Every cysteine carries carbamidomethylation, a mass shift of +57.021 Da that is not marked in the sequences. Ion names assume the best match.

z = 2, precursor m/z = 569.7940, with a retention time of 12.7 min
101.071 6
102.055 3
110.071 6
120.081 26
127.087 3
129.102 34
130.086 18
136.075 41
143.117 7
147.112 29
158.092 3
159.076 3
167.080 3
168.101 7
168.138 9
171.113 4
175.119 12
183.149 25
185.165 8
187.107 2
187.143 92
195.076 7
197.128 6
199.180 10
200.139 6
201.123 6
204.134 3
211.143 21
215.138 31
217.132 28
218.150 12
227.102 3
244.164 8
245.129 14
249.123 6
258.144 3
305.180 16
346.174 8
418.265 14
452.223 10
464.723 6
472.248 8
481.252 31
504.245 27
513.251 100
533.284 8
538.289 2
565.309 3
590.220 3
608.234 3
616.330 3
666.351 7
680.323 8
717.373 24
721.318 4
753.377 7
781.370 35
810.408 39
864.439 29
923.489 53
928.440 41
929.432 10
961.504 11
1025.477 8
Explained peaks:
147.11,y1 +K
218.15,y2 +A
305.18,y3 +S
418.27,y4 +I
533.28,y5 +D
680.32,y6 +M[+15.9949]
781.37,y7 +T
928.44,y8 +F
464.72,y8 2+
513.25,y9 2+ +P
211.14,b2 +LP
721.32,b6
129.10,y1-H2O
130.09,y1-NH3
200.14,y2-H2O
201.12,y2-NH3
258.14,y5-H2O 2+
616.33,y6-CH4SO
717.37,y7-CH4SO
864.44,y8-CH4SO
481.25,y9-CH4SO 2+
504.25,y9-H2O 2+
183.15,a2
346.17,int PFT
608.23,int PFTM[+15.9949]D
120.08,immonium F
Call: LPFTM[+15.9949]DISAK, probability 99%
Chemical formula: C51H83N11O16S
Calculated monoisotopic mass: 1137.5740 Da
Mass error: -0.5 ppm
Share of listed intensity explained: 52%
Bonds covered: 9 of 9
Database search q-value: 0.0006
Protein's organism: Dictyostelium discoideum
Observed mass: 1137.573 Da
Residues whose order the peaks leave open: none

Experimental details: Species listed for the study: Dictyostelium discoideum and Salmonella enterica subsp. enterica serovar Typhimurium str. 14028S. Conditions of this sample: fraction: gel slice 4. The protease used was trypsin. Fragmentation was carried out by HCD, with Q Exactive as the instrument.